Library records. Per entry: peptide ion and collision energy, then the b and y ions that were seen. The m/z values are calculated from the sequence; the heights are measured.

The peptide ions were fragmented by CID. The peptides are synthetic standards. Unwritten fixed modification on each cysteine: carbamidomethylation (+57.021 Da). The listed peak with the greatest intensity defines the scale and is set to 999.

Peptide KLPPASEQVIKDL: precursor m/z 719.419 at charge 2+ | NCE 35
242.186 25 b2
247.129 5 y2
339.239 8 b3
358.221 2 y6 2+
362.205 2 b7 2+
375.224 60 y3
426.235 2 b8 2+
436.292 3 b4
466.258 1 y8 2+
475.769 8 b9 2+
488.308 28 y4
507.329 6 b5
532.311 7 b10 2+
550.303 15 y10 2+
587.376 18 y5
594.361 4 b6
596.358 12 b11 2+
598.830 999 y11 2+
653.872 207 b12 2+
655.372 93 y12 2+
723.404 1 b7
844.477 4 y7
851.462 7 b8
931.509 11 y8
950.531 88 b9
1002.547 5 y9
1063.615 141 b10
1099.599 46 y10
1191.710 9 b11
1196.652 221 y11
1309.736 22 y12

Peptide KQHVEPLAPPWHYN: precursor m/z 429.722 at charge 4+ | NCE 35
129.084 11 b2 2+
132.078 1 b3 3+
133.061 8 y1
165.101 1 b4 3+
208.115 1 b5 3+
217.095 3 y3 2+
240.466 5 b6 3+
247.148 2 b4 2+
257.161 2 b2
278.161 12 b7 3+
296.124 5 y2
301.840 9 b8 3+
310.135 3 y4 2+
311.669 9 b5 2+
334.191 36 b9 3+
358.661 22 y5 2+
360.195 7 b6 2+
394.220 20 b3
407.188 218 y6 2+
416.737 54 b7 2+
433.183 1 y3
452.256 495 b8 2+
474.254 15 b12 3+
487.242 5 y12 3+
493.288 8 b4
499.248 9 y8 2+
500.782 999 b9 2+
528.609 30 b13 3+
529.928 8 y13 3+
547.775 10 y9 2+
612.296 5 y10 2+
619.262 37 y4
622.331 6 b5
642.348 2 b11 2+
710.878 6 b12 2+
716.315 121 y5
719.383 5 b6
730.359 5 y12 2+
794.389 1 y13 2+
813.368 10 y6
832.468 1 b7
884.405 1 y7
903.505 1 b8

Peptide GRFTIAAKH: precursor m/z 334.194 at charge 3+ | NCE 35
156.077 440 y1
178.108 30 y3 2+
213.627 481 y4 2+
231.627 145 b4 2+
270.169 70 y5 2+
284.172 64 y2
288.169 71 b5 2+
320.692 38 y6 2+
323.687 74 b6 2+
355.209 343 y3
359.206 11 b7 2+
361.198 24 b3
423.253 14 b8 2+
426.246 999 y4
462.246 682 b4
472.277 1 y8 2+
539.330 35 y5
575.330 248 b5
646.367 22 b6
717.404 14 b7

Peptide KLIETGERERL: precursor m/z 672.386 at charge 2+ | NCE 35
242.186 24 b2
288.203 138 y2
293.184 3 b5 2+
355.270 45 b3
380.209 3 y6 2+
386.216 3 b7 2+
417.246 62 y3
430.733 139 y7 2+
464.267 9 b8 2+
484.313 83 b4
495.254 78 y8 2+
528.788 20 b9 2+
551.796 183 y9 2+
573.347 236 y4
585.361 175 b5
606.838 999 b10 2+
608.338 263 y10 2+
642.382 145 b6
702.389 10 y5
759.411 38 y6
771.425 204 b7
860.458 204 y7
927.526 70 b8
989.501 40 y8
1056.568 270 b9
1102.585 28 y9
1212.670 2 b10
1215.669 13 y10

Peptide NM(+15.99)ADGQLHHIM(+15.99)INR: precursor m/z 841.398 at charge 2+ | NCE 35
262.086 20 b2
289.162 64 y2
333.123 17 b3
402.246 56 y3
442.190 13 b8 2+
448.150 144 b4
505.171 13 b5
525.287 7 y8 2+
549.281 188 y4
567.261 39 b10 2+
589.317 14 y9 2+
617.827 999 y10 2+
633.230 23 b6
662.365 251 y5
675.341 186 y11 2+
697.321 11 b12 2+
710.859 250 y12 2+
746.314 86 b7
784.377 56 y13 2+
799.424 460 y6
883.373 258 b8
936.483 510 y7
1020.432 257 b9
1049.567 230 y8
1133.516 270 b10
1234.647 422 y10
1280.551 50 b11
1349.674 37 y11
1393.635 96 b12
1420.711 89 y12
1507.678 48 b13

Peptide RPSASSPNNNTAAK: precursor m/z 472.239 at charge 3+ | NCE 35
147.113 12 y1
171.100 2 b3 2+
218.150 22 y2
250.135 2 b5 2+
254.161 21 b2
289.187 18 y3
293.651 79 b6 2+
309.664 8 y6 2+
341.193 9 b3
342.177 73 b7 2+
390.235 47 y4
399.199 131 b8 2+
412.230 34 b4
456.220 97 b9 2+
458.728 27 y9 2+
499.262 82 b5
502.244 5 y10 2+
504.278 50 y5
537.762 5 y11 2+
563.765 9 b11 2+
586.294 999 b6
599.284 53 b12 2+
618.321 49 y6
683.347 3 b7
732.363 10 y7
797.390 12 b8
829.416 10 y8

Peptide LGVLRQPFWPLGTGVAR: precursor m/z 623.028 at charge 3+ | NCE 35
175.119 9 y1
246.156 18 y2
252.150 4 y5 2+
270.181 37 b3
270.187 37 b5 2+
334.216 11 b6 2+
337.203 5 y7 2+
345.224 27 y3
383.265 32 b4
385.730 932 y8 2+
402.246 84 y4
456.277 222 b8 2+
478.769 393 y9 2+
503.294 91 y5
539.366 55 b5
549.316 931 b9 2+
552.303 55 y10 2+
560.315 453 y6
597.843 298 b10 2+
600.830 106 y11 2+
654.385 309 b11 2+
664.859 33 y12 2+
667.425 693 b6
673.399 167 y7
682.896 150 b12 2+
733.419 102 b13 2+
742.910 100 y13 2+
761.930 47 b14 2+
764.478 19 b7
770.452 999 y8
799.452 156 y14 2+
811.464 131 b15 2+
846.983 45 b16 2+
848.986 30 y15 2+
877.497 217 y16 2+
911.546 170 b8
956.531 128 y9
1097.625 402 b9
1103.600 2 y10
1194.678 3 b10
1307.762 11 b11
1364.784 1 b12
1465.831 1 b13
1597.896 2 y14

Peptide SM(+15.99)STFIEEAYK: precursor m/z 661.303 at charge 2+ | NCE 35
235.075 179 b2
310.176 59 y2
320.153 4 y5 2+
322.107 40 b3
376.695 3 y6 2+
381.213 72 y3
423.154 38 b4
450.229 6 y7 2+
500.753 14 y8 2+
510.256 169 y4
570.223 80 b5
617.787 68 y10 2+
639.298 410 y5
683.307 60 b6
752.383 403 y6
812.349 41 b7
899.451 442 y7
941.392 31 b8
1000.499 241 y8
1012.429 46 b9
1087.531 999 y9
1175.493 77 b10
1234.566 1 y10

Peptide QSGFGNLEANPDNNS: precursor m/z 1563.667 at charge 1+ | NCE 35
449.163 7 y4
477.209 8 b5
546.215 999 y5
591.252 26 b6
660.258 637 y6
704.336 11 b7
731.295 228 y7
833.379 124 b8
860.338 191 y8
904.416 207 b9
973.422 346 y9
1018.459 993 b10
1087.465 139 y10
1115.512 43 b11
1144.487 262 y11
1230.539 415 b12
1291.555 116 y12
1344.582 289 b13
1348.576 672 y13
1435.608 98 y14
1458.624 385 b14

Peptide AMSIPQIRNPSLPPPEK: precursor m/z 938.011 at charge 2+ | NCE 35
276.155 3 y2
290.117 14 b3
373.208 68 y3
403.201 4 b4
432.745 1 y8 2+
449.252 1 b8 2+
470.261 151 y4
500.254 9 b5
506.274 33 b9 2+
567.314 560 y5
598.316 5 b11 2+
624.359 7 y11 2+
628.312 5 b6
680.398 21 y6
688.388 9 y12 2+
703.385 11 b13 2+
736.915 171 y13 2+
741.396 5 b7
751.911 6 b14 2+
767.430 9 y7
793.457 17 y14 2+
800.437 5 b15 2+
864.483 49 y8
897.497 59 b8
902.493 42 y16 2+
978.525 13 y9
1011.540 41 b9
1134.627 25 y10
1195.625 25 b11
1247.711 17 y11
1308.709 999 b12
1375.769 8 y12
1405.762 70 b13
1472.822 119 y13
1502.815 1 b14
1585.906 1 y14
1599.868 1 b15
1672.938 7 y15
1728.910 8 b16

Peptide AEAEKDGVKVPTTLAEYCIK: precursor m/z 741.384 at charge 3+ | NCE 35
260.197 19 y2
265.134 2 b5 2+
272.124 43 b3
292.149 3 y4 2+
351.159 5 b7 2+
392.189 7 y6 2+
401.167 80 b4
420.228 51 y3
448.731 31 y7 2+
499.255 78 y8 2+
514.275 445 b10 2+
529.262 68 b5
562.801 46 b11 2+
583.291 251 y4
598.305 999 y10 2+
613.325 114 b12 2+
644.289 147 b6
647.839 261 y11 2+
663.849 98 b13 2+
701.310 34 b7
712.333 443 y5
720.391 217 b14 2+
755.909 40 b15 2+
761.421 19 y13 2+
783.371 641 y6
789.932 210 y14 2+
800.378 297 b8
820.430 131 b16 2+
847.445 297 y15 2+
896.455 296 y7
901.962 44 b17 2+
911.493 262 y16 2+
928.473 250 b9
976.014 92 y17 2+
981.977 65 b18 2+
997.502 410 y8
1011.532 276 y18 2+
1027.542 655 b10
1038.520 103 b19 2+
1098.550 160 y9
1124.595 7 b11
1195.603 935 y10
1225.642 12 b12
1294.671 55 y11
1326.690 7 b13
1422.766 3 y12
1439.774 4 b14
1510.811 1 b15
1521.834 1 y13
1578.856 3 y14
1693.883 1 y15
1802.917 1 b17